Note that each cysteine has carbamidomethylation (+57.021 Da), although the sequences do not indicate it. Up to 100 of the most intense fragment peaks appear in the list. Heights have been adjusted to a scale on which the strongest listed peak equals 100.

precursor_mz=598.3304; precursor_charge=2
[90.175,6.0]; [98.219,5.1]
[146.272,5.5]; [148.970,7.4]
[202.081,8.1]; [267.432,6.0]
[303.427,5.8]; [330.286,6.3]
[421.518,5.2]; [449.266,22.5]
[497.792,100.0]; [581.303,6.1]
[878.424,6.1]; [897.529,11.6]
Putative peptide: SNPPQQIAGKR
Assignment confidence: 60%
Identified fragments:
202.081 b2
449.266 y8^2+
497.792 y9^2+
897.529 y8

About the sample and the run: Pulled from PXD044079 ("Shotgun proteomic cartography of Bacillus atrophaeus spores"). The analysed material came from Bacillus atrophaeus ATCC 9372. Protease used: trypsin. What were the spectra measured on? Q Exactive HF.